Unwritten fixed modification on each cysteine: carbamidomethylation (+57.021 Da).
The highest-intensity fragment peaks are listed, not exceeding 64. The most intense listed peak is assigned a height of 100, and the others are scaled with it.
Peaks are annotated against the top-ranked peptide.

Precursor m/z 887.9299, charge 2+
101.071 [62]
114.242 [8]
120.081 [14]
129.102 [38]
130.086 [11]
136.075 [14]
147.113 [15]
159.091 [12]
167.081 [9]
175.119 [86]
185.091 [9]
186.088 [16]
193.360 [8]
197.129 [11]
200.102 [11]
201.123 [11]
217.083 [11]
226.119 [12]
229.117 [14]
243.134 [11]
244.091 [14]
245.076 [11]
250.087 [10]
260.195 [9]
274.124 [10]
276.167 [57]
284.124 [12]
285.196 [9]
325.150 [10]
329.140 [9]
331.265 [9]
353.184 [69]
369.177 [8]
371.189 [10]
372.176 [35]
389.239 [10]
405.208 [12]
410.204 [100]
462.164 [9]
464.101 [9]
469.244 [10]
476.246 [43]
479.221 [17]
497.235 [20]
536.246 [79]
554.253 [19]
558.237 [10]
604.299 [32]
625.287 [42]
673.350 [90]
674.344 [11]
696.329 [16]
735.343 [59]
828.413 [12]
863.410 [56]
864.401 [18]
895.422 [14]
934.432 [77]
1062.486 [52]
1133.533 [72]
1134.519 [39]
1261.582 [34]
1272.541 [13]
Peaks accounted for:
175.119  y1 +R
276.167  y2 +T
405.208  y3 +E
476.246  y4 +A
604.299  y5 +Q
735.343  y6 +M
863.410  y7 +Q
934.432  y8 +A
1062.486  y9 +Q
1133.533  y10 +A
1261.582  y12 +GA
353.184  b3-NH3
410.204  b4-NH3
497.235  b5-NH3
554.253  b6-NH3
625.287  b7-NH3
696.329  b8-NH3
895.422  b10-NH3
101.071  a1
186.088  internal QG
200.102  internal AQ
Assignment: QIQGSGAAQAQMQAETR, secure, 99%
PTMs: none
Monoisotopic mass: 1773.8428 Da
Error: +1.4 ppm
Backbone bonds with an ion: 11 of 16
Protein match: Neurofilament heavy polypeptide (NEFH, P12036)
Residues: 244-260
Organism: Homo sapiens
Measured neutral mass: 1773.845 Da
Order taken from the database: Q1-S5, G6-A7

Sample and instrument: Sample from Homo sapiens. Sample conditions: run type: fraction series; material: post-mortem brain tissue; clinical group: dementia; fraction: ERLIC fraction 11. Fragmentation | HCD.